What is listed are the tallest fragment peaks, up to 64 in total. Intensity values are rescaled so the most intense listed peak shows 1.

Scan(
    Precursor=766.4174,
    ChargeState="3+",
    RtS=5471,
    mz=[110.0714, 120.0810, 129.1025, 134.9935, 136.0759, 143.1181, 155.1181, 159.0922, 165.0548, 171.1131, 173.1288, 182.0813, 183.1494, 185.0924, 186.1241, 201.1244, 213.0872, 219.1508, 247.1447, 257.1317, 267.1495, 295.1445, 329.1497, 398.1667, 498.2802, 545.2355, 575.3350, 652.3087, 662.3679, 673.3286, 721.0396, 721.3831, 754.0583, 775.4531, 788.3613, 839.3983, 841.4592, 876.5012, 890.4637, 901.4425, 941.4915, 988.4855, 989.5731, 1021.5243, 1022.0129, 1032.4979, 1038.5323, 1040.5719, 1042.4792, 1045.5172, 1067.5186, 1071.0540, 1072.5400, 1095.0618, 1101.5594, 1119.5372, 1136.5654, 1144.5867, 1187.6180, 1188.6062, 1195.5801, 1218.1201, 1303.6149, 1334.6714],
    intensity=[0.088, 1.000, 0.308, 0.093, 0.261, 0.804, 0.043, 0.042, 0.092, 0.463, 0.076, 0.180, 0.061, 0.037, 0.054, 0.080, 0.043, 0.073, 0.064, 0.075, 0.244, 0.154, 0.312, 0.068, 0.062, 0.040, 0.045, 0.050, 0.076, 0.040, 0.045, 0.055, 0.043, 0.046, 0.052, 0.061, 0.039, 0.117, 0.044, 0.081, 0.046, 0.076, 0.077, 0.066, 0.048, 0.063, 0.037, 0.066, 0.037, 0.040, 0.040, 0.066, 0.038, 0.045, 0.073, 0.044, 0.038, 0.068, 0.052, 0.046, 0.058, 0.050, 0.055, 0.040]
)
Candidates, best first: {"RNLNPEDIDQLITISGMVIR": "90%"}
Modifications: none | Molecular formula: C98H169N29O32S | Theoretical neutral mass: 2296.2209 Da | Bonds covered: 11 of 19 | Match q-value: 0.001 | Source protein: DNA replication licensing factor MCM4 (MCM4, P33991) | Residues: 272-291 | Residues whose order the peaks leave open: N2-N4, P5-D7, I8-D9, M17-R20
Fragment assignments: 498.28 = b4, 575.34 = y5, 662.37 = y6, 775.45 = y7, 839.40 = b7, 876.50 = y8, 890.46 = b16++, 989.57 = y9, 1067.52 = b9, 1071.05 = y19++, 1195.58 = b10

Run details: The study covers Escherichia coli and Homo sapiens. A549 cells infected with Salmonella enterica; MAPP proteasome-peptide isolation, proteasome pull-down and whole-cell extract; trypsin digestion for shotgun; label-free LC-MS/MS on Orbitrap Exploris 480. Recorded for this sample: strain: A549; material: cells. No protease digestion was performed before the peptides were measured. Acquired on Orbitrap Exploris 480 with HCD.